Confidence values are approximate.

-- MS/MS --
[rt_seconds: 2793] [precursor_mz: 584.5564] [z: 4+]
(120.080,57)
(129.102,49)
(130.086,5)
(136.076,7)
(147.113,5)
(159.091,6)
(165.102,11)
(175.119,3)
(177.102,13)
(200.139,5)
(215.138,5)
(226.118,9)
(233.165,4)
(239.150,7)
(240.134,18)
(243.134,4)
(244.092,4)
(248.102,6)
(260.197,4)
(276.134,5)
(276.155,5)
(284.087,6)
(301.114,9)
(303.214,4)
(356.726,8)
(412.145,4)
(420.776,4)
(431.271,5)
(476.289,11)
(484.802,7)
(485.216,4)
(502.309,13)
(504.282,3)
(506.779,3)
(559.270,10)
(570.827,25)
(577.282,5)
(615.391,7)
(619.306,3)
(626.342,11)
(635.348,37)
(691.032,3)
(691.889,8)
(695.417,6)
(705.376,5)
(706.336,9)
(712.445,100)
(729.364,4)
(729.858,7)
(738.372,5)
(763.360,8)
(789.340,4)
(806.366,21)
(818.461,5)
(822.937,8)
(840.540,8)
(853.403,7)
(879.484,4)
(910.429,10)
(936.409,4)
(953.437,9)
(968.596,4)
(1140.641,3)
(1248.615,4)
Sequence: [Carbamyl]-GFSDKLDFLEGDQKPLAQRK
Confidence: 99%
Other contenders: none
Elemental formula: C103H163N29O33
Calculated mass: 2334.1968 Da
Precursor error: -0.1 ppm
Share of listed intensity explained: 70%
Source protein: Probable rRNA-processing protein EBP2 (EBNA1BP2, Q99848)
Location: 205-224
Organism: Homo sapiens
Measured neutral mass: 2334.196 Da
Residues whose order the peaks leave open: G1-F2, S3-K5, G11-D12
Ion assignments: 712.445 (y6) | 120.080 (imm(F)) | 129.102 (y1-H2O) | 635.348 (y11++) | 570.827 (y10++) | 806.366 (b7) | 502.309 (y4) | 476.289 (y8-NH3++) | 626.342 (y11-H2O++) | 953.437 (b8) | 301.114 (GDQ internal) | 691.889 (y12++) | 356.726 (y6++) | 840.540 (y7) | 822.937 (y14++) | 484.802 (y8++) | 615.391 (y5) | 248.102 (b2) | 695.417 (y6-NH3) | 130.086 (y1-NH3) | 215.138 (LE-CO internal) | 147.113 (y1) | 431.271 (y3) | 789.340 (b7-NH3) | 243.134 (LE internal) | 420.776 (y7++) | 936.409 (b8-NH3) | 244.092 (DQ internal) | 879.484 (y15++) | 303.214 (y2) | 968.596 (y8) | 504.282 (KLDF internal) | 1140.641 (y10)

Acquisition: Species sampled: Homo sapiens. The protease here was trypsin. Fragmentation method: HCD.